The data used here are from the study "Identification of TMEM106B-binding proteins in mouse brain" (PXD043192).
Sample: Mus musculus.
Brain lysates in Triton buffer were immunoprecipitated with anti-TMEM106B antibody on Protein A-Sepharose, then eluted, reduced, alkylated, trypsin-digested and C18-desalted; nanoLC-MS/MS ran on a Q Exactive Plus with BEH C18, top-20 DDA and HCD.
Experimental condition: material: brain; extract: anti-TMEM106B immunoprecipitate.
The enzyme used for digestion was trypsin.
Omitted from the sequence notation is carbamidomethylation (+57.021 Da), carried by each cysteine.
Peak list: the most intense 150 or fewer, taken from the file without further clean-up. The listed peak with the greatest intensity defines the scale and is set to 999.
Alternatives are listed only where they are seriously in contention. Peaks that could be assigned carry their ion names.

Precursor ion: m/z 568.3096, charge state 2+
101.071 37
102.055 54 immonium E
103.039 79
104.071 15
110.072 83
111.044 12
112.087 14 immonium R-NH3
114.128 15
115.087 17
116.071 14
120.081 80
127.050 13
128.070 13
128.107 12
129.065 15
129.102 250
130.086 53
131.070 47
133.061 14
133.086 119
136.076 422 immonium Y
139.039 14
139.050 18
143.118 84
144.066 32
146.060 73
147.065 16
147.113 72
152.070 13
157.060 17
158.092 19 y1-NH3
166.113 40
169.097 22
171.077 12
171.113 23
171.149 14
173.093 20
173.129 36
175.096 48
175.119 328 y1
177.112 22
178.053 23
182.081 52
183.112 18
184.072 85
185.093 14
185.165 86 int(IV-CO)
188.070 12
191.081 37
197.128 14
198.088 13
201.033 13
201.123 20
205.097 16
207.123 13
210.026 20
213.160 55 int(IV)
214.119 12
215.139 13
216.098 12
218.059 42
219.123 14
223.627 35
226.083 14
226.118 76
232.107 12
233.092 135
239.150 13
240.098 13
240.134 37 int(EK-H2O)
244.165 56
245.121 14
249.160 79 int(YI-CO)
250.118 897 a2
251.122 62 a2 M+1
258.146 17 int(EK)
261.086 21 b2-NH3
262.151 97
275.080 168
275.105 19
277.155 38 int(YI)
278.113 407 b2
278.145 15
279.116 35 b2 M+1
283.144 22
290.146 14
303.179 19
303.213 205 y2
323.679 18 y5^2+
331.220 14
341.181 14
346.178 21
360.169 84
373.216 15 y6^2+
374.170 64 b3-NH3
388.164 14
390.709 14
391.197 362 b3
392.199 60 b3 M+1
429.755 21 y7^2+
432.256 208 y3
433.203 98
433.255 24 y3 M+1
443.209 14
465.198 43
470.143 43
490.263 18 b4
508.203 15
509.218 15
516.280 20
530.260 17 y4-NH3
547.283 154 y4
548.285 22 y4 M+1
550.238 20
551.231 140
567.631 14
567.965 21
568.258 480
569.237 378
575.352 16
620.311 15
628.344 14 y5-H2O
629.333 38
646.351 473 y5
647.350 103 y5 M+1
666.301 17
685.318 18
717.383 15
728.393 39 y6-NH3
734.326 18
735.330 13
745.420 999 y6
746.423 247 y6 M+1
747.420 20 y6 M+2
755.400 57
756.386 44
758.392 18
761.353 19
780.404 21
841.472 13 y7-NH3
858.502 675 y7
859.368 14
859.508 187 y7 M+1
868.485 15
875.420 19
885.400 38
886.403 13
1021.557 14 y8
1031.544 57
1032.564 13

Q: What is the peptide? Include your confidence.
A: NYIVVDEKR - 99%

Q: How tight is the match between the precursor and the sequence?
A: The calculated m/z equals 568.3089; accordingly, the error equals +1.2 ppm.

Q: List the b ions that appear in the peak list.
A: b2, b3 and b4.

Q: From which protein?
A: Unconventional myosin-XVIIIa (Myo18a, Q9JMH9), residues 1135 to 1143.